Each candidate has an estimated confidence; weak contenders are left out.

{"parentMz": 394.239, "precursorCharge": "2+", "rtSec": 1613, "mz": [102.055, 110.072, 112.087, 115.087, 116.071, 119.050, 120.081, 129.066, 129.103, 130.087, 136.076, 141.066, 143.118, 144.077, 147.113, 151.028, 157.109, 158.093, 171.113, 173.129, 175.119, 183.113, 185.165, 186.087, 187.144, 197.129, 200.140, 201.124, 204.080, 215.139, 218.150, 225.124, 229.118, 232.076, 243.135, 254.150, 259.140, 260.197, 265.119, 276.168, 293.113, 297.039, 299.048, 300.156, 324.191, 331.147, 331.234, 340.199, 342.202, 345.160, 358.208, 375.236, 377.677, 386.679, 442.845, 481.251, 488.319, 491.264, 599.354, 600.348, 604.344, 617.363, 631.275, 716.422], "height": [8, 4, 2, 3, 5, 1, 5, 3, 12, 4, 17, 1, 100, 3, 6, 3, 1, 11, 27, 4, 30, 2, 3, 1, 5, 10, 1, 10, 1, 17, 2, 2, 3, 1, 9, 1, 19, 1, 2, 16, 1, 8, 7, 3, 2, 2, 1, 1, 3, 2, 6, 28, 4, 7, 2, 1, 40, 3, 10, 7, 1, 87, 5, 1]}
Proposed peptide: AVEIVTR, probability 99%
Mods: none; Molecular formula: C34H62N10O11; Calculated mass: 786.4600 Da; Precursor neutral mass: 786.463 Da; Order not shown by the fragments: A1-V2
Assignments: 102.06 = E immonium, 112.09 = R-NH3 immonium, 143.12 = a(2), 157.11 = y(1)-H2O, 158.09 = y(1)-NH3, 171.11 = b(2), 173.13 = internal VT-CO, 175.12 = y(1), 183.11 = internal VT-H2O, 201.12 = internal VT, 215.14 = internal EI-CO, 225.12 = internal EI-H2O, 229.12 = internal VE, 243.14 = internal EI, 259.14 = y(2)-NH3, 276.17 = y(2), 300.16 = b(3), 324.19 = internal VEI-H2O, 342.20 = internal VEI, 358.21 = y(3)-NH3, 375.24 = y(3), 488.32 = y(4), 599.35 = y(5)-H2O, 617.36 = y(5)

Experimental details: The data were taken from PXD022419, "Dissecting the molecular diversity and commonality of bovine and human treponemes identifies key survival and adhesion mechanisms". The sample: material: cell pellet. Enzymatic digestion was performed using trypsin. Acquired on Q Exactive.